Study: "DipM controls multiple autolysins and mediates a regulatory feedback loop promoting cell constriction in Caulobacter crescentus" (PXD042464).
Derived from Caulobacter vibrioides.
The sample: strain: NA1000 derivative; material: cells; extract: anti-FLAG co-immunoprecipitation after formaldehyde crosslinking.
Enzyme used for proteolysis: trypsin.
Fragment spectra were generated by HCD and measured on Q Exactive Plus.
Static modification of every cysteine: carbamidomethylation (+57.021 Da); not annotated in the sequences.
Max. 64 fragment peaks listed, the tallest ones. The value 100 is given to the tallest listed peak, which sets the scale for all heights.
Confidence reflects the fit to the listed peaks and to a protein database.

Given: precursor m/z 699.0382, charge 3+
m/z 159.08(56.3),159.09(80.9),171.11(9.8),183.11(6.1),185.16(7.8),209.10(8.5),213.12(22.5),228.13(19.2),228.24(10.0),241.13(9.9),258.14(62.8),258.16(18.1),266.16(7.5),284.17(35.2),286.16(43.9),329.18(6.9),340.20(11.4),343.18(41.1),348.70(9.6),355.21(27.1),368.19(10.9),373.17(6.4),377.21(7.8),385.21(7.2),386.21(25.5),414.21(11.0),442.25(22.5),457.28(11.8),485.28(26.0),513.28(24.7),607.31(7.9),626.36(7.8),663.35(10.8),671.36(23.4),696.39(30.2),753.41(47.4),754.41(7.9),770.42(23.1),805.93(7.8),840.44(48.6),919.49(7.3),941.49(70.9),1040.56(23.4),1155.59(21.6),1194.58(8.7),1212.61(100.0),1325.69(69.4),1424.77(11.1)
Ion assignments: {"159.08": "b(2)", "159.09": "Imm-W", "171.11": "int(VA)", "209.10": "int(AH)", "228.13": "int(GVA)", "258.14": "b(3)", "266.16": "y(2)-H2O", "284.17": "y(2)", "286.16": "int(VW)", "329.18": "b(4)", "343.18": "int(GVW)", "348.70": "y(6)²⁺", "355.21": "y(3)", "368.19": "b(5)-H2O", "373.17": "int(GDVT)", "377.21": "y(7)²⁺", "385.21": "int(VIGD)", "386.21": "b(5)", "414.21": "int(AGVW)", "442.25": "int(GVWV)", "457.28": "a(6)", "485.28": "b(6)", "663.35": "y(13)²⁺", "671.36": "b(7)", "696.39": "y(6)", "753.41": "y(7)", "770.42": "b(8)", "805.93": "y(15)²⁺", "840.44": "y(8)", "919.49": "y(18)²⁺", "941.49": "y(9)", "1040.56": "y(10)", "1155.59": "y(11)", "1194.58": "y(12)-H2O", "1212.61": "y(12)", "1325.69": "y(13)", "1424.77": "y(14)"}
Plausible peptides:
* TGVAGVWVIGDVTSGPMLAHK - very high, 99%
Mods: none; Explained intensity: 89%; Bond coverage: 16 of 20; Protein match: Dihydrolipoyl dehydrogenase (CCNA_00346, A0A0H3C3C8); Taxon: Caulobacter vibrioides; Measured neutral mass: 2094.093 Da; Residues whose order the peaks leave open: T1-G2, P16-L18, H20-K21